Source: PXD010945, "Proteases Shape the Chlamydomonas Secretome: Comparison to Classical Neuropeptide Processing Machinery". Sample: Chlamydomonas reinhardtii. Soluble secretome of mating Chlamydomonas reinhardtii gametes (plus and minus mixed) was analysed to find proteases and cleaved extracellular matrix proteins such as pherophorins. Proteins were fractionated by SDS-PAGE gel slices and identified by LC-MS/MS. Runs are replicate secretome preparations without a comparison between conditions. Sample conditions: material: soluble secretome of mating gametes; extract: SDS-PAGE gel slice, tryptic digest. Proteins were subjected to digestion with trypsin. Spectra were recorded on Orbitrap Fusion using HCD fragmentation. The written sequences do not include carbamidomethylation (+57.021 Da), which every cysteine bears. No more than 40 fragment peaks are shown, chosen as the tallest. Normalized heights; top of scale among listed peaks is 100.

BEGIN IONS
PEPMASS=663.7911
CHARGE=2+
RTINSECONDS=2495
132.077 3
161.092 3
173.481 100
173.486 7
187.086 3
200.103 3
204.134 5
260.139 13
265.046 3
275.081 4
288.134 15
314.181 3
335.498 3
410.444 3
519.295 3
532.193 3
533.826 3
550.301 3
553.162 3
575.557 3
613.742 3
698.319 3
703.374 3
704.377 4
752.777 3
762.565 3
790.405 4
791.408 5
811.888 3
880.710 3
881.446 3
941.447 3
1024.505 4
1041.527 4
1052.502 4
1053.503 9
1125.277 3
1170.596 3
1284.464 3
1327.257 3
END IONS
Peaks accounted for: y2 = 204.134; y7 = 703.374; y8 = 790.405; y10 = 1052.502; b2 = 275.081
Top candidate: NCDFSGQNLSGK
Conf.: probable, 90%
Alternatives: n/a
Mods: only the fixed ones
Chemical formula: C53H83N17O21S
Monoisotopic mass: 1325.5670 Da
Precursor error: +0.5 ppm
Intensity explained: 8%
Bond coverage: 4 of 11
From protein: Uncharacterized protein (CHLRE_16g655150v5, A0A2K3CT48)
Protein positions: 64-75
Protein's organism: Chlamydomonas reinhardtii
Precursor neutral mass: 1325.568 Da
Order not shown by the fragments: N1-C2, D3-F4, G6-S10, G11-K12